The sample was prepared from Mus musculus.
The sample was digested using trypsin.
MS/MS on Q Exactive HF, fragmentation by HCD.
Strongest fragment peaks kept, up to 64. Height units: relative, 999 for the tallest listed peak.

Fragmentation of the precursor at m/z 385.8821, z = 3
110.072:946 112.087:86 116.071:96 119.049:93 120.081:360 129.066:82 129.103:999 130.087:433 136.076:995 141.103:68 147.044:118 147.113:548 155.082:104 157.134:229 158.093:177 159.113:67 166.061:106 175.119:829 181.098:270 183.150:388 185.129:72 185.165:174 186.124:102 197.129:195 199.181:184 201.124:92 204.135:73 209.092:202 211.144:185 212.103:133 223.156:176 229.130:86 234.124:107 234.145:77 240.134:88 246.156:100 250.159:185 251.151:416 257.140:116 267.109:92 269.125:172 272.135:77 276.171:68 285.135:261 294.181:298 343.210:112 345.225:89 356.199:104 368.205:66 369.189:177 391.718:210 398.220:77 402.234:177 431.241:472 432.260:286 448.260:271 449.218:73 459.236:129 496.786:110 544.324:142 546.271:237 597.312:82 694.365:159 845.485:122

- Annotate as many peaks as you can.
  175.119: y1 +R, 343.210: y3 +AP, 250.159: y4++ +R, 356.199: y6++ +PD, 391.718: y7++ +A, 448.260: y8++ +L, 496.786: y9++ +P, 158.093: y1-NH3, 597.312: y5-NH3, 694.365: y6-NH3, 369.189: int PDR, 112.087: imm(R-NH3), 136.076: imm(Y)

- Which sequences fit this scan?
  YPLAPDRAPR - high